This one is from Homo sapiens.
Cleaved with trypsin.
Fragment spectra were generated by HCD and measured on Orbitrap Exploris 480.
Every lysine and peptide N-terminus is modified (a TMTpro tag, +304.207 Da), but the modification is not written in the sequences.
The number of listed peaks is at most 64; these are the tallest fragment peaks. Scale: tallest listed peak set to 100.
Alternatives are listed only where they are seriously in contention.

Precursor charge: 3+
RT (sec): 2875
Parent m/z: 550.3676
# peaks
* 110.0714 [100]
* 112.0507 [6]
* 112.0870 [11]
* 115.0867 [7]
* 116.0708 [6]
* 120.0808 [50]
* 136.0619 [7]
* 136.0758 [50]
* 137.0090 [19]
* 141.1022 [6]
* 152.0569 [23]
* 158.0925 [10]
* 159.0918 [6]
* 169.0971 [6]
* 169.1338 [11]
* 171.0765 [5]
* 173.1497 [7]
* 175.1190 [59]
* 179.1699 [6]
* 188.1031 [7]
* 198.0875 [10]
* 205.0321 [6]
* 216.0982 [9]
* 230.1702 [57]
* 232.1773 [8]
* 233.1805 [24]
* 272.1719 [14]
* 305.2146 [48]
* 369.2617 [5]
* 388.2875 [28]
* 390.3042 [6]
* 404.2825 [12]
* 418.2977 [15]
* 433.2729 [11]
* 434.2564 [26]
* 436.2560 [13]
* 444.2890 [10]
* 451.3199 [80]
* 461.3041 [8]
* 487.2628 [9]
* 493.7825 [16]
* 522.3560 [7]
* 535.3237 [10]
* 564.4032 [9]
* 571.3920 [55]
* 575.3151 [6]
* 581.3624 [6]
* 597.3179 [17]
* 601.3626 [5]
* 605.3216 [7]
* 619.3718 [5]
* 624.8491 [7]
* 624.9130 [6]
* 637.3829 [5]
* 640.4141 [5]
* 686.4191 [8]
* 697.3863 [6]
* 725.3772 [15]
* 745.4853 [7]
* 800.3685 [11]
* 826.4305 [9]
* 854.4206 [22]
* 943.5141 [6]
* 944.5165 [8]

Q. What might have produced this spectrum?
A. LIKDGLIIR 99%

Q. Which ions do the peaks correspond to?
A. 112.0870 -> imm. R-NH3, 158.0925 -> y1-NH3, 175.1190 -> y1, 305.2146 -> cleaved tag, 390.3042 -> a1, 418.2977 -> b1, 571.3920 -> y5, 624.9130 -> b6^2+, 686.4191 -> y6

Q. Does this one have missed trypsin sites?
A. Yes, 1; the enzyme did not cut after K3.

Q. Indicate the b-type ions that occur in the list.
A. b1 and b6.